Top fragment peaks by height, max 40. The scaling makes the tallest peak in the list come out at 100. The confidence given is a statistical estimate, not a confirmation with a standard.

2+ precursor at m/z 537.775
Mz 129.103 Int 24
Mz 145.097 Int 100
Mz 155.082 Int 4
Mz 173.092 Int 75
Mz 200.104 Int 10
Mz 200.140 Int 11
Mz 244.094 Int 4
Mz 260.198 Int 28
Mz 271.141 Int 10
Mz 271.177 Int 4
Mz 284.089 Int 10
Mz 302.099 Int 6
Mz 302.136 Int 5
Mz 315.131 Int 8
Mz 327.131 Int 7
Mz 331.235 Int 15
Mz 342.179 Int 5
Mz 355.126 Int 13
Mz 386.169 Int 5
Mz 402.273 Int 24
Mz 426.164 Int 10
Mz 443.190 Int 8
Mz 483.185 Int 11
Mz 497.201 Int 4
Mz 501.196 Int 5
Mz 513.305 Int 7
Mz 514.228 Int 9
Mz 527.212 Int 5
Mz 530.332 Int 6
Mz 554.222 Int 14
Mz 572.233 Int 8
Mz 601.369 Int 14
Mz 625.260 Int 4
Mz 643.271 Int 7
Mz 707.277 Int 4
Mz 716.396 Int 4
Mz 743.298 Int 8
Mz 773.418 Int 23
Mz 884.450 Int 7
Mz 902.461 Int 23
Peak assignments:
- 260.198: y2
- 331.235: y3
- 402.273: y4
- 530.332: y5
- 601.369: y6
- 716.396: y7
- 773.418: y8
- 902.461: y9
- 173.092: b2
- 302.136: b3
- 513.305: y5-NH3
- 884.450: y9-H2O
- 155.082: b2-H2O
- 527.212: b6-H2O
- 145.097: a2
- 200.104: internal AQ
- 200.140: internal AK
- 244.094: internal GDA
- 271.141: internal AQA
- 271.177: internal AAK
- 284.089: internal EGD-H2O
- 302.099: internal EGD
- 315.131: internal DAQ
- 342.179: internal AQAA
- 386.169: internal DAQA
Interpretation: TAEGDAQAAKL
Posterior probability: 99%
Close rivals: -
PTMs: none
Elemental formula: C44H75N13O18
Cleavages seen: 8 of 10
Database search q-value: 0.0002
Taxon: Caenorhabditis elegans
Precursor neutral mass: 1073.535 Da

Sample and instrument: In terms of species, the sample is from Caenorhabditis elegans. Conditions of this sample: strain: syp-4::ha(ie29); gfp::cosa-1(meIs8); genotype: HA-tagged SYP-4, GFP-tagged COSA-1; material: meiotic nuclei from germline; time: young adult (48 hours after L1); medium: peptone-enriched nematode growth medium with E. coli OP50; treatment: bait: anti-HA antibody (SYP-4::HA); extract: anti-HA immunoprecipitation, in-gel digestion. Protease used: chymotrypsin.